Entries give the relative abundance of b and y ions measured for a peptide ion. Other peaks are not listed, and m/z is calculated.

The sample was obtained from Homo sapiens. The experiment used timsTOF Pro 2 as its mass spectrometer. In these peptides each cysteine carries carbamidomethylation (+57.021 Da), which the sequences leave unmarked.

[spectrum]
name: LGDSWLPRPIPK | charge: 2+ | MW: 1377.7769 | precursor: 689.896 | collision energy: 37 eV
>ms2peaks
#1 244.166  351 = y2
#2 286.140  419 = b3
#3 373.172  439 = b4
#4 559.251  959 = b5
#5 610.404  466 = y5
#6 672.335  331 = b6
#7 707.456  1000 = y6
#8 820.540  986 = y7
#9 925.489  358 = b8
#10 1006.620  406 = y8
#11 1022.542  149 = b9
#12 1093.652  378 = y9
#13 1135.626  311 = b10
#14 1208.679  318 = y10
#15 1265.700  446 = y11

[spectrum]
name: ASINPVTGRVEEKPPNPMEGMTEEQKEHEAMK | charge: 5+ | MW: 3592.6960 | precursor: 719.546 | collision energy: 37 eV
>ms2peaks
#1 349.190  819 = y3
#2 386.203  741 = b4
#3 478.233  457 = y4
#4 500.748  785 = y8^2+
#5 565.269  750 = y9^2+
#6 615.292  715 = y5
#7 629.790  646 = y10^2+
#8 680.314  741 = y11^2+
#9 744.334  190 = y6
#10 838.866  457 = y14^2+
#11 872.429  543 = y7
#12 952.913  836 = y16^2+
#13 1009.934  1000 = y17^2+
#14 1058.461  612 = y18^2+
#15 1106.987  836 = y19^2+
#16 1361.644  78 = b25^2+

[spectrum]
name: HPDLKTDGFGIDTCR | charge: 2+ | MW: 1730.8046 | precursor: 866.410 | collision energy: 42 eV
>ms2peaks
#1 350.146  439 = b3
#2 463.230  1000 = b4
#3 591.325  837 = b5
#4 807.400  500 = b7
#5 864.421  388 = b8
#6 868.398  571 = y7
#7 925.420  816 = y8
#8 1040.447  571 = y9
#9 1141.494  408 = y10
#10 1269.589  623 = y11
#11 1296.622  582 = b12
#12 1382.673  214 = y12
#13 1497.700  408 = y13
#14 1594.753  521 = y14

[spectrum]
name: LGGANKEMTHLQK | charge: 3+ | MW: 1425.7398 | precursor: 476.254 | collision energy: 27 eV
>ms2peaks
#1 388.255  238 = y3
#2 525.314  350 = y4
#3 564.795  439 = y9^2+
#4 626.362  269 = y5
#5 628.824  309 = y11^2+
#6 640.824  1000 = b12^2+
#7 657.335  780 = y12^2+
#8 670.352  314 = b7
#9 757.403  292 = y6
#10 801.392  220 = b8
#11 886.445  99 = y7
#12 1014.540  85 = y8
#13 1039.499  175 = b10

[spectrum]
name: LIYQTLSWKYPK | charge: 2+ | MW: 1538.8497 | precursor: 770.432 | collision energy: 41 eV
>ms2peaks
#1 244.166  700 = y2
#2 407.229  1000 = y3
#3 535.324  680 = y4
#4 721.403  720 = y5
#5 808.435  550 = y6
#6 921.519  430 = y7
#7 1022.567  240 = y8
#8 1150.625  390 = y9

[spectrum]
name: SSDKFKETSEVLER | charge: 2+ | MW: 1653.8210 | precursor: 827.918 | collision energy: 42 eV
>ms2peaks
#1 418.193  582 = b4
#2 516.314  940 = y4
#3 565.262  1000 = b5
#4 645.357  851 = y5
#5 732.389  657 = y6
#6 822.399  791 = b7
#7 833.436  478 = y7
#8 962.479  597 = y8
#9 1090.574  866 = y9
#10 1237.642  418 = y10
#11 1238.590  388 = b11

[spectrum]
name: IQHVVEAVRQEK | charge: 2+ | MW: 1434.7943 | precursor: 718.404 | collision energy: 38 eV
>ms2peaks
#1 379.209  1000 = b3
#2 478.277  614 = b4
#3 958.532  205 = y8
#4 1057.600  432 = y9
#5 1194.659  932 = y10

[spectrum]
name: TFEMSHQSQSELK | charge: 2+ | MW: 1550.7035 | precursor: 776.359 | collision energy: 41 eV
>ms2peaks
#1 249.123  244 = b2
#2 378.166  1000 = b3
#3 476.271  223 = y4
#4 596.238  103 = b5
#5 604.330  256 = y5
#6 691.362  124 = y6
#7 733.297  248 = b6
#8 819.421  376 = y7
#9 861.356  186 = b7
#10 956.480  186 = y8
#11 1043.512  302 = y9
#12 1076.447  388 = b9
#13 1163.479  87 = b10
#14 1174.552  182 = y10
#15 1292.521  186 = b11
#16 1303.595  124 = y11
#17 1405.605  264 = b12

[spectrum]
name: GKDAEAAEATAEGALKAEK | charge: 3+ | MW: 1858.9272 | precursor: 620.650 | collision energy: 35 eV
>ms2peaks
#1 386.677  287 = b8^2+
#2 423.240  926 = y8^2+
#3 475.287  481 = y4
#4 643.305  333 = b7
#5 680.359  611 = y14^2+
#6 716.430  176 = y7
#7 772.347  361 = b8
#8 843.384  750 = b9
#9 845.473  83 = y8
#10 916.510  93 = y9
#11 1017.557  574 = y10
#12 1088.595  250 = y11
#13 1217.637  1000 = y12

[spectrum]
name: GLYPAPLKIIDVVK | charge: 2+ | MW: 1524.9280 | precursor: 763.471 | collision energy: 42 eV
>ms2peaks
#1 334.176  353 = b3
#2 345.250  311 = y3
#3 431.229  377 = b4
#4 460.277  467 = y4
#5 573.361  473 = y5
#6 599.319  275 = b6
#7 686.445  329 = y6
#8 814.540  892 = y7
#9 927.624  156 = y8
#10 1024.677  461 = y9
#11 1066.666  186 = b10
#12 1095.714  263 = y10
#13 1181.693  156 = b11
#14 1192.766  1000 = y11
#15 1280.761  54 = b12
#16 1379.830  377 = b13

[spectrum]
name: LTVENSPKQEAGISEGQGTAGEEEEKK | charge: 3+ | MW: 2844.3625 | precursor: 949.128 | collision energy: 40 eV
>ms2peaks
#1 727.878  1000 = b14^2+
#2 792.399  238 = b15^2+
#3 820.910  260 = b16^2+
#4 884.939  425 = b17^2+
#5 919.437  221 = y8
#6 1020.484  50 = y9
#7 1077.506  249 = y10
#8 1145.046  138 = y22^2+
#9 1157.046  287 = b23^2+
#10 1262.586  160 = y12
#11 1286.088  337 = b25^2+
#12 1391.629  177 = y13

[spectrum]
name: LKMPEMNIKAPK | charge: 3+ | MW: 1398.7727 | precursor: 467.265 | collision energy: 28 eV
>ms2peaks
#1 242.186  457 = b2
#2 244.166  383 = y2
#3 315.203  457 = y3
#4 365.685  314 = b6^2+
#5 373.227  394 = b3
#6 443.298  423 = y4
#7 465.758  583 = y8^2+
#8 514.284  400 = y9^2+
#9 556.382  720 = y5
#10 579.804  708 = y10^2+
#11 599.322  566 = b5
#12 643.852  497 = y11^2+
#13 670.425  1000 = y6
#14 730.363  354 = b6
#15 801.465  628 = y7
#16 844.406  131 = b7
#17 930.508  646 = y8
#18 1027.560  503 = y9
#19 1156.622  109 = b10
#20 1158.601  211 = y10

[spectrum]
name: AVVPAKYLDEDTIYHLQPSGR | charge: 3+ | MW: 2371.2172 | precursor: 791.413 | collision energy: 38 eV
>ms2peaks
#1 171.113  288 = b2
#2 397.717  471 = y7^2+
#3 416.225  503 = y4
#4 479.249  523 = y8^2+
#5 535.791  536 = y9^2+
#6 544.284  399 = y5
#7 586.315  575 = y10^2+
#8 643.828  542 = y11^2+
#9 657.368  163 = y6
#10 729.429  163 = b7
#11 765.863  641 = y13^2+
#12 794.427  438 = y7
#13 822.405  797 = y14^2+
#14 842.513  399 = b8
#15 858.436  614 = b15^2+
#16 903.936  458 = y15^2+
#17 957.490  1000 = y8
#18 957.540  183 = b9
#19 967.984  529 = y16^2+
#20 1003.503  582 = y17^2+
#21 1052.029  921 = y18^2+
#22 1086.583  359 = b10
#23 1101.563  778 = y19^2+
#24 1171.622  438 = y10
#25 1201.610  190 = b11
#26 1286.649  183 = y11